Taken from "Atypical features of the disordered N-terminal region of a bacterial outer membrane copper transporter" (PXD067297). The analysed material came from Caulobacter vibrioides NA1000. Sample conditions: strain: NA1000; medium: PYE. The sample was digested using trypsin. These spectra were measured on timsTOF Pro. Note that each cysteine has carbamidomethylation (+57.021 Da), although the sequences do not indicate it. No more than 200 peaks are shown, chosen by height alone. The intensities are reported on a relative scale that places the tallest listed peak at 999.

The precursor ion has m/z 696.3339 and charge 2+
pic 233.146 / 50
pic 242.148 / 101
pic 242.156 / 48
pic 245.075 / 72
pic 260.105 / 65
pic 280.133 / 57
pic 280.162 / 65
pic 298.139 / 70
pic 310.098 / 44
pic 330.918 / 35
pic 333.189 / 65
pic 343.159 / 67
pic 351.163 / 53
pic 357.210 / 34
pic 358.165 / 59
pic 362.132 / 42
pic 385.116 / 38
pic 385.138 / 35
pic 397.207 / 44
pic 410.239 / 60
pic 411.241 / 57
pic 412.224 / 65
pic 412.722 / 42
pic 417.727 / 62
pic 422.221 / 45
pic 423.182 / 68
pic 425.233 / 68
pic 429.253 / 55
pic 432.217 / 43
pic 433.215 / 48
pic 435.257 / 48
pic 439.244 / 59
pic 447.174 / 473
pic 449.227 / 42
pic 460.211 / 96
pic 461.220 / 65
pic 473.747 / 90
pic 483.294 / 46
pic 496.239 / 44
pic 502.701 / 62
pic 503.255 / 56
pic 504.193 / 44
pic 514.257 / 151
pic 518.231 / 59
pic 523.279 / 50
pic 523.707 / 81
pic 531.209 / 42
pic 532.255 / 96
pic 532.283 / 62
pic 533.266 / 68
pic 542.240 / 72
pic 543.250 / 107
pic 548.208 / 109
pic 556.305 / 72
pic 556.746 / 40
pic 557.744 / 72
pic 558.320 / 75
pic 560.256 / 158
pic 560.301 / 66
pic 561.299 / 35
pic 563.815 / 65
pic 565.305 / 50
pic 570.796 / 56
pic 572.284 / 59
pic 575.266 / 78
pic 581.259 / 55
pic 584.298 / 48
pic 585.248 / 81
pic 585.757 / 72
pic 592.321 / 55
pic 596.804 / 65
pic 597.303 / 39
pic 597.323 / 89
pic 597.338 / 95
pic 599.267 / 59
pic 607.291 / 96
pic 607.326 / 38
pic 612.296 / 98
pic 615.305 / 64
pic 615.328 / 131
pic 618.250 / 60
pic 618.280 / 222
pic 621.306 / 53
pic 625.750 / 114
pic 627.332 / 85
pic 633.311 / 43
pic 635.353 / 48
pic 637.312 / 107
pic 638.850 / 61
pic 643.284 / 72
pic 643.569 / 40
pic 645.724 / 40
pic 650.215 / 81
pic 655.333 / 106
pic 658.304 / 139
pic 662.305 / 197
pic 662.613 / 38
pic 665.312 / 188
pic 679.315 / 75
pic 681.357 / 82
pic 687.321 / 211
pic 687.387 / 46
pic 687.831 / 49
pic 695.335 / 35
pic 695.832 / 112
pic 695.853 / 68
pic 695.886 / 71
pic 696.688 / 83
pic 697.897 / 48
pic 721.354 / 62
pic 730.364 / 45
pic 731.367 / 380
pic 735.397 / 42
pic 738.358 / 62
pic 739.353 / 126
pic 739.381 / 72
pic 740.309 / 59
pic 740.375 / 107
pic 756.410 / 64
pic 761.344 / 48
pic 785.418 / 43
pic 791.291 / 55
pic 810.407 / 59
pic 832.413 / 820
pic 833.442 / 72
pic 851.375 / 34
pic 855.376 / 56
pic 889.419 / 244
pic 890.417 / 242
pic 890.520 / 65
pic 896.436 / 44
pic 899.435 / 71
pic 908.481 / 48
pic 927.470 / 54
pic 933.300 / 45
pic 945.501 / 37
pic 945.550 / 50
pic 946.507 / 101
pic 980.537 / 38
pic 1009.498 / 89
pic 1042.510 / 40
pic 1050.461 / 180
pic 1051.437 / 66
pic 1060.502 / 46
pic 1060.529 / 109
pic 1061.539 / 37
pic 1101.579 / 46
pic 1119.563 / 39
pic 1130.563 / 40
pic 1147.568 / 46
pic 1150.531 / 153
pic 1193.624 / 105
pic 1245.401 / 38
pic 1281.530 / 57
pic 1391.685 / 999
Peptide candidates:
1) TTEDITLDAEGAR	near certain, 99%
Modifications: none | Share of listed intensity explained: 25% | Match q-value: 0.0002 | Protein's organism: Caulobacter vibrioides | Neutral mass: 1390.653 Da | Stretches of unproven order: T1-E3, E10-R13
Matched peaks: y8 at 832.41; b4 at 447.17; y7 at 731.37; b8 at 889.42; b8 iso1 at 890.42; y6 at 618.28; precursor-H2O++ at 687.32; b5 at 560.26; y10 at 1060.53; y12-NH3++ at 637.31; b5-H2O at 542.24; b6-H2O at 643.28; y5 at 503.26; y9-H2O at 927.47; precursor-NH3++ at 687.83; y4 at 432.22; y10-H2O at 1042.51; y9 at 945.50; y10 iso1 at 1061.54